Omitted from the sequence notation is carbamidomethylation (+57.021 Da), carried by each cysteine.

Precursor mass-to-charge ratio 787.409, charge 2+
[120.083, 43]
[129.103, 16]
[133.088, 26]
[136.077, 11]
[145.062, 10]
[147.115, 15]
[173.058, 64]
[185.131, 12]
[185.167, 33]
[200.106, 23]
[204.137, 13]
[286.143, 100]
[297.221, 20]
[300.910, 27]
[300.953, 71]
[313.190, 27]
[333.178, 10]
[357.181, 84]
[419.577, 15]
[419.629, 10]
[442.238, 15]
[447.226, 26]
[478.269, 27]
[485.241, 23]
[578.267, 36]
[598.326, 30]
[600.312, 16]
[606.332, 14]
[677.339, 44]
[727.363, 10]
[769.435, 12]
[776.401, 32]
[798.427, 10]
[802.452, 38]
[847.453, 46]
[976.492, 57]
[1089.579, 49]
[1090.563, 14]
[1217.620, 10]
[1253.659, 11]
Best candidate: [Carbamyl]-EIAQLEAVVMNEGK (90%)
Modifications: carbamylation on the N-terminus
Molecular formula: C66H112N18O24S
Calculated mass: 1572.7818 Da
Cleavages seen: 13 of 13
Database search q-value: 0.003
Source protein: Aldehyde-alcohol dehydrogenase (adhE, A0AAW9JXB7)
Location: 291-304
Protein's organism: Carnobacterium maltaromaticum
Neutral mass: 1572.803 Da
Ion assignments: 129.103 (y1-H2O+) | 145.062 (a1+) | 147.115 (y1+) | 173.058 (b1+) | 185.131 (int. IA) | 200.106 (int. AQ) | 204.137 (y2+) | 286.143 (b2+) | 313.190 (int. IAQ) | 333.178 (y3+) | 357.181 (b3+) | 442.238 (int. AQLE) | 447.226 (y4+) | 485.241 (b4+) | 578.267 (y5+) | 598.326 (b5+) | 600.312 (y11-H2O++) | 677.339 (y6+) | 727.363 (b6+) | 776.401 (y7+) | 847.453 (y8+) | 976.492 (y9+) | 1089.579 (y10+) | 1217.620 (y11+)

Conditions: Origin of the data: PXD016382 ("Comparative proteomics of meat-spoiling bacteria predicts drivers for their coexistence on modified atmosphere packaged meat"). Enzyme used for proteolysis: trypsin. For these measurements the instrument was Q Exactive HF-X and fragmentation was done by HCD.